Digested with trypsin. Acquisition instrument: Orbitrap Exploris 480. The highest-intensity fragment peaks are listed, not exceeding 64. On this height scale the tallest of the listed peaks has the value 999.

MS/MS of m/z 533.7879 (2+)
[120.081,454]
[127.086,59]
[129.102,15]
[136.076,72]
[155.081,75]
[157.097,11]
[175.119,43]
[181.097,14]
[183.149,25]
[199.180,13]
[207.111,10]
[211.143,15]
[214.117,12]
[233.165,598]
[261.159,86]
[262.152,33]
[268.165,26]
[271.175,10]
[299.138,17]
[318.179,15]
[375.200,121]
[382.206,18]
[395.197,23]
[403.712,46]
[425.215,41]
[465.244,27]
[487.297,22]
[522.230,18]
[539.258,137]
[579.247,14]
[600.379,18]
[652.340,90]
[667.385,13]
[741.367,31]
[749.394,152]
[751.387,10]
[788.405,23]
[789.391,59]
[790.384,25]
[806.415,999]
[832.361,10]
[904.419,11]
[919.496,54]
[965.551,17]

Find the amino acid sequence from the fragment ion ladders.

Given a precursor m/z of 533.7879 and a charge of 2+, the neutral mass equals 1065.561 Da.

y-ion ladder, read starting at the C-terminus, from H2O plus a proton (19.018):
y1 175.119: +156.101 = R
y2 262.152: +87.033 = S
y3 425.215: +163.063 = Y
y4 539.258: +114.043 = N
y5 652.340: +113.082 = L/I
y6 749.394: +97.054 = P
y7 806.415: +57.021 = G
y8 919.496: +113.081 = L/I
Last y -> MH+ (whole peptide): 147.07 = F

Start at 1.007 (a proton) and follow the b series from the N-terminus:
b2 261.159: +260.152 = a gap that may be F + L/I (this step gives no order)
b3 318.179: +57.020 = G

The peptide that matches is FIGPLNYSR, with a calculated mass of 1065.561 Da. Telling L from I takes more than these masses.

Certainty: firm
Ions assigned: y1+ = 175.119 | y2+ = 262.152 | y3+ = 425.215 | y4+ = 539.258 | y5+ = 652.340 | y6+ = 749.394 | y6++ = 375.200 | y7+ = 806.415 | y7++ = 403.712 | y8+ = 919.496 | b2+ = 261.159 | b3+ = 318.179 | y4-NH3+ = 522.230 | y7-NH3+ = 789.391 | y7-NH3++ = 395.197 | b7-NH3+ = 788.405 | a2+ = 233.165 | int GP-CO = 127.086 | int GP = 155.081 | int PL-CO = 183.149 | int PL = 211.143 | int IGP = 268.165 | int GPLN = 382.206 | immonium F = 120.081 | immonium Y = 136.076